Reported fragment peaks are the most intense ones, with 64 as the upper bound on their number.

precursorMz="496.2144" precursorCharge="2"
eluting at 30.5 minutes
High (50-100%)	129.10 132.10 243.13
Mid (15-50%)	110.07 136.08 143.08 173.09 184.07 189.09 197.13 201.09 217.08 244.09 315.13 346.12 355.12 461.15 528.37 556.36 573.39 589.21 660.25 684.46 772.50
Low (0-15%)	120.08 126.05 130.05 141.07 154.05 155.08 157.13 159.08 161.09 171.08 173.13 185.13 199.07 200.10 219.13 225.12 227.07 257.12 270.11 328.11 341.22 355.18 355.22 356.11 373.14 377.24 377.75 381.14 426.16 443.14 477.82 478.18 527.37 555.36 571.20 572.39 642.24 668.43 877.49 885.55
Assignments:
  132.10 y1
  217.08 b2
  346.12 b3
  461.15 b4
  589.21 b5
  660.25 b6
  243.13 y2-H2O
  199.07 b2-H2O
  328.11 b3-H2O
  443.14 b4-H2O
  571.20 b5-H2O
  642.24 b6-H2O
  189.09 a2
  315.13 internal DQA
  355.12 internal EDQ-H2O
  373.14 internal EDQ
Proposed sequence: SEEDQAAEL
Probability: 0.99
Modifications: none
Error: +0.1 ppm
Intensity explained: 38%
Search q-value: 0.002
Taxon: Homo sapiens
Measured neutral mass: 990.414 Da

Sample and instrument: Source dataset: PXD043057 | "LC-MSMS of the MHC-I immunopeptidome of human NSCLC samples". The sample was taken from Homo sapiens. Sample conditions: material: lung tumor tissue; clinical group: non-small cell lung carcinoma; extract: MHC class I immunoprecipitation (W6/32), eluted peptides. These are peptides measured without any protease digest. The measurements were made on orbitrap.